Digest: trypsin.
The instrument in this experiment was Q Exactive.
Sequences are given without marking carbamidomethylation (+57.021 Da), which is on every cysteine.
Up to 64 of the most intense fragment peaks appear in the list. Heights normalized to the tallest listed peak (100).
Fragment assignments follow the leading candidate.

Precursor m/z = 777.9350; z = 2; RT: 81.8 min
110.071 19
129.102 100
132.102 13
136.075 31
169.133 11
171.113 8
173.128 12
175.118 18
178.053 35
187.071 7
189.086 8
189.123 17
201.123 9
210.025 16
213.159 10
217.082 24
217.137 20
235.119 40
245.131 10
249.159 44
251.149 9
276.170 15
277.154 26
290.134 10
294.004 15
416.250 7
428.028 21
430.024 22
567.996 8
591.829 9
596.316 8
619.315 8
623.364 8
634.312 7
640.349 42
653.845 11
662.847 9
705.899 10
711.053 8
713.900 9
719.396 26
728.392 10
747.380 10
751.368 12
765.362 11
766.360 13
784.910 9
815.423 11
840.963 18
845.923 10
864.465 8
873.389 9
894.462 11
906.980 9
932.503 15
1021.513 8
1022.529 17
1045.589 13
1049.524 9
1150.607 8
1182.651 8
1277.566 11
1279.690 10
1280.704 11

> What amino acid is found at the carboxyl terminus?
Valine, V.

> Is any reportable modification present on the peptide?
Negative.

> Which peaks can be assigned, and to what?
110.071 -> imm. H, 213.159 -> y(2)-H2O+, 276.170 -> b(2)+, 416.250 -> internal-KSSL, 591.829 -> y(11)++, 619.315 -> internal-PHLAEA, 623.364 -> b(5)+, 640.349 -> y(12)++, 653.845 -> b(12)-H2O++, 662.847 -> b(12)++, 713.900 -> y(13)++, 719.396 -> b(13)++, 932.503 -> y(9)+, 1022.529 -> b(9)+, 1045.589 -> y(10)+, 1182.651 -> y(11)+, 1279.690 -> y(12)+, 1280.704 -> y(12)+ 13C

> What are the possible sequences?
KFPHLAEAQKSSLV
Reliability: 0.99

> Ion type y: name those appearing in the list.
y9, y10, y11, y12 and y13.

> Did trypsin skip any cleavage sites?
Number missed: 2, directly after K1 and K10.